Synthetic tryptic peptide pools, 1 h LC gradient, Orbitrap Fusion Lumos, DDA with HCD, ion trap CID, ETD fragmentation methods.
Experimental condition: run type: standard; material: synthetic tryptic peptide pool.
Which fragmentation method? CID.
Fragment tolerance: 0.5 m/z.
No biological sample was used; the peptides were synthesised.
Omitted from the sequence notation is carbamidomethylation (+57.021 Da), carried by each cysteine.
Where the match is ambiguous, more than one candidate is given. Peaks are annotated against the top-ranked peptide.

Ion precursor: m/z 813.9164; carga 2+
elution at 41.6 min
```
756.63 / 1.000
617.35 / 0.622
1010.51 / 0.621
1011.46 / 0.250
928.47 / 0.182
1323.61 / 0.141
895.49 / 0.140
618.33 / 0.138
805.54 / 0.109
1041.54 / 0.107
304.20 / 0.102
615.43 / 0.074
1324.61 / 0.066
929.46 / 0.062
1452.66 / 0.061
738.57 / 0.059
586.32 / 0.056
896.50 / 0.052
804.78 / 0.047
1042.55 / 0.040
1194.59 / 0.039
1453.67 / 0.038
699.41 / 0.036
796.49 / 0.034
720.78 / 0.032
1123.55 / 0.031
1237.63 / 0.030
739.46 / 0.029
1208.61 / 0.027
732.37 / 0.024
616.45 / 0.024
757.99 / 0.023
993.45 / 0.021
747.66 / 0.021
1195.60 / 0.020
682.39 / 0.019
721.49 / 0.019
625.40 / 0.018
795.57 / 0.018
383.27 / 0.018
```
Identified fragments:
304.20  y2 +ER
617.35  y5 +LAE
732.37  y6 +D
928.47  y8 +PV
1041.54  y9 +L
756.63  y13^2+
586.32  b5
699.41  b6 +L
796.49  b7 +P
895.49  b8 +V
1010.51  b9 +D
1123.55  b10 +L
1194.59  b11 +A
1323.61  b12 +E
1452.66  b13 +E
1237.63  y11-NH3
682.39  b6-NH3
993.45  b9-NH3
618.33  y5 13C
896.50  b8 13C
929.46  y8 13C
1011.46  b9 13C
1042.55  y9 13C
1195.60  b11 13C
1324.61  b12 13C
1453.67  b13 13C
Sequence: DAWGRLPVDLAEER
Estimated probability: 99%
Error: +1.3 ppm | Explained intensity: 88% | Bonds covered: 10 of 13 | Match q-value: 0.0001 | Precursor neutral mass: 1625.818 Da